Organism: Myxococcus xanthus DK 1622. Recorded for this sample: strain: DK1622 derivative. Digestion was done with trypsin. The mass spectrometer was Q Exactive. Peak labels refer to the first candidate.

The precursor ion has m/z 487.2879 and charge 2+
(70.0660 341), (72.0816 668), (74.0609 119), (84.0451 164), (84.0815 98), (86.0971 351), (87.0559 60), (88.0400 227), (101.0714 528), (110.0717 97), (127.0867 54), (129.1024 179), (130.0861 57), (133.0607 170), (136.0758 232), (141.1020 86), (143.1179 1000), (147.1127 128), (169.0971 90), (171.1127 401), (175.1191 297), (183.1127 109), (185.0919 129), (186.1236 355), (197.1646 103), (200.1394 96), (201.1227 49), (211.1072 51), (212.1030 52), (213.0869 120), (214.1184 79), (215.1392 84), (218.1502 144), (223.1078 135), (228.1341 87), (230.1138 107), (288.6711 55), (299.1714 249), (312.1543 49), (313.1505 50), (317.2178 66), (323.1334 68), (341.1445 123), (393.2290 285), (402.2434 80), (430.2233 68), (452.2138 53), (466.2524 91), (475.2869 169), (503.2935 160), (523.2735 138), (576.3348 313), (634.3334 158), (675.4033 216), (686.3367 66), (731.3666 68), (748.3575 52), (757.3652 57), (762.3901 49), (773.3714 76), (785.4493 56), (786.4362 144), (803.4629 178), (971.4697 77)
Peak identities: 147.1127 y(1) +K, 218.1502 y(2) +A, 317.2178 y(3) +V, 475.2869 y(5) +GT, 576.3348 y(6) +T, 288.6711 y(6)^2+, 675.4033 y(7) +V, 803.4629 y(8) +Q, 171.1127 b(2) +AV, 299.1714 b(3) +Q, 129.1024 y(1)-H2O, 130.0861 y(1)-NH3, 200.1394 y(2)-H2O, 201.1227 y(2)-NH3, 785.4493 y(8)-H2O, 786.4362 y(8)-NH3, 393.2290 y(8)-H2O^2+, 143.1179 a(2), 228.1341 int(VQ), 72.0816 immonium V, 74.0609 immonium T, 84.0451 immonium Q-NH3, 84.0815 immonium K-NH3, 101.0714 immonium Q
Sequences that fit:
#1 AVQVTGTVAK	firm
Theoretical neutral mass: 972.5604 Da; Backbone bonds with an ion: 7 of 9; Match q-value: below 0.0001; Source protein: RNA methyltransferase, TrmH family, group 3 (MXAN_3063, Q1D7V2); Position in protein: 165-174; Order taken from the database: A1-V2, G6-T7
Apparently also in the isolation window: NVDC[+57.0215]PTSYGPGHR [z=3] - 175.1191 y(1), 214.1184 b(2), 466.2524 y(4), 523.2735 y(5), 686.3367 y(6), 773.3714 y(7), 971.4697 y(9)